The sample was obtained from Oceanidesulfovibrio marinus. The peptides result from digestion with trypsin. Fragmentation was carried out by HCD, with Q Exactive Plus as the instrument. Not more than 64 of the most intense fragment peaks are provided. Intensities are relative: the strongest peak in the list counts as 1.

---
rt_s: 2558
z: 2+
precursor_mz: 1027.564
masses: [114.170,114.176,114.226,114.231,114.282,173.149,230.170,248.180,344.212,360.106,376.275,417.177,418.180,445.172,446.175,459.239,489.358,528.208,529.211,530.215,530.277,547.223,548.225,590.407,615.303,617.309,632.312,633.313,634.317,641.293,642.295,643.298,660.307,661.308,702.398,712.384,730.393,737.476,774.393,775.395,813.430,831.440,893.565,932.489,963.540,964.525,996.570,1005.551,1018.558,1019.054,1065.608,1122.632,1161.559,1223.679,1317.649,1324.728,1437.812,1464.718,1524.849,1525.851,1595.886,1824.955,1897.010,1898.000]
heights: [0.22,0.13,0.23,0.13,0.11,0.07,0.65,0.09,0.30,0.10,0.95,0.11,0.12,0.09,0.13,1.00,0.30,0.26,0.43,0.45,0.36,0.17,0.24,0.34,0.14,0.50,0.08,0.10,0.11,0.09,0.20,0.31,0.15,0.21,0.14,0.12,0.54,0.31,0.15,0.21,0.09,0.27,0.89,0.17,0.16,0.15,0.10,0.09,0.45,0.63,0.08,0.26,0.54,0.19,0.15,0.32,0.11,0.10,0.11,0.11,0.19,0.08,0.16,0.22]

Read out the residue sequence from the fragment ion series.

The precursor is at m/z 1027.564, its charge is 2+, and its neutral mass is 2053.113 Da.

y series, read from the C-terminus, beginning at water plus a proton (19.018):
y1 376.275: +357.257 = K(+229.16)
y2 489.358: +113.083 = L/I
y3 590.407: +101.049 = T
y4 737.476: +147.069 = F
y? 893.565: +156.089 = a gap (could be R, or G + V, in either order)
y? 1065.608: +172.043 = a gap (could be D + G, in either order)
y? 1122.632: +57.024 = G
y? 1223.679: +101.047 = T
y? 1324.728: +101.049 = T
y? 1437.812: +113.084 = L/I
y? 1524.849: +87.037 = S
y? 1595.886: +71.037 = A
End of the y ladder to MH+: 458.23 = a gap (could be D + N, after taking off the terminal +229.16, in either order)

b ladder, read from the N-terminal end, beginning with a proton (1.007):
b1 344.212: +343.205 = N with the terminal +229.16
b2 459.239: +115.027 = D
b3 530.277: +71.038 = A
b4 617.309: +87.032 = S
b5 730.393: +113.084 = L/I
b6 831.440: +101.047 = T
b7 932.489: +101.049 = T
b? 1161.559: +229.070 = a gap (could be D + N, in either order)
b? 1317.649: +156.090 = a gap (could be R, or G + V, in either order)
b? 1464.718: +147.069 = F
(MH+ - H2O) less the final b ion: 571.39 = a stretch that the mass alone does not identify

Partial sequence: (tmt)-NDASLTTG(172.043 Da)(156.090 Da)FTLK(tmt). Each L may be isoleucine.

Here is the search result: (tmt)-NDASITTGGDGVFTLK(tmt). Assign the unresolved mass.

- GD: calculated 172.048, observed 172.043
- GV: calculated 156.090, observed 156.090
Peptide mass: 2053.110 Da (calculated).

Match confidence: firm
Matched peaks:
b2	459.239
y1	376.275
y6	893.565
cleaved tag	230.170
precursor-NH3++	1019.054
b10	1161.559
b5	730.393
b4	617.309
precursor-H2O++	1018.558
b3	530.277
y3	590.407
y11	1324.728
y4	737.476
y2	489.358
b1	344.212
b6	831.440
y9	1122.632
y14	1595.886
y10	1223.679
b7	932.489
b12	1317.649
a5	702.398
b5-H2O	712.384
y12	1437.812
y13 isotope	1525.851
y13	1524.849
b13	1464.718
b6-H2O	813.430
y8	1065.608